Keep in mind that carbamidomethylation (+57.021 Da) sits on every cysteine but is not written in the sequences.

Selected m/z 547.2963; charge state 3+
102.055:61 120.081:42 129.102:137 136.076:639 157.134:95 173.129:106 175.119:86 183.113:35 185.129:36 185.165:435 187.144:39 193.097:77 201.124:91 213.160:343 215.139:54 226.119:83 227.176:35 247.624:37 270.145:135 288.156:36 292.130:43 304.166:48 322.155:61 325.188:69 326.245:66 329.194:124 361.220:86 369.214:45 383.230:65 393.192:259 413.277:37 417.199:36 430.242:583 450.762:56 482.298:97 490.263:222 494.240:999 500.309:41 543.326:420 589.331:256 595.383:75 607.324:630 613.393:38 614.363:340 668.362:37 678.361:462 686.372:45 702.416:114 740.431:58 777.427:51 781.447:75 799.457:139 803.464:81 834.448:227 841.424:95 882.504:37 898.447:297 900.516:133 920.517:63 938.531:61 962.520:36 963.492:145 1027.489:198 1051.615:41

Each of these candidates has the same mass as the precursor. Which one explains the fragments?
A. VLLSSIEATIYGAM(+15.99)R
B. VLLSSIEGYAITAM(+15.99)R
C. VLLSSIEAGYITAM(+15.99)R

Candidate B. For the b and y ions, the match counts are 10 for A, 18 for B and 14 for C.

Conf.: 0.99
Assigned peaks: 175.119 y1 +R, 322.155 y2 +M(+15.99), 393.192 y3 +A, 494.240 y4 +T, 247.624 y4²⁺, 607.324 y5 +I, 304.166 y5²⁺, 678.361 y6 +A, 841.424 y7 +Y, 898.447 y8 +G, 1027.489 y9 +E, 213.160 b2 +VL, 326.245 b3 +L, 413.277 b4 +S, 500.309 b5 +S, 613.393 b6 +I, 799.457 b8 +EG, 962.520 b9 +Y, 329.194 y3-CH4SO, 430.242 y4-CH4SO, 543.326 y5-CH4SO, 614.363 y6-CH4SO, 777.427 y7-CH4SO, 834.448 y8-CH4SO, 963.492 y9-CH4SO, 482.298 b5-H2O, 595.383 b6-H2O, 781.447 b8-H2O, 185.165 a2, 157.134 int. AI-CO, 173.129 int. LS-CO, 183.113 int. LS-H2O, 185.129 int. AI, 187.144 int. IT-CO, 201.124 int. LS, 215.139 int. IT, 227.176 int. LL, 270.145 int. LSS-H2O, 288.156 int. LSS, 292.130 int. GYA, 417.199 int. SSIE, 102.055 immonium E, 136.076 immonium Y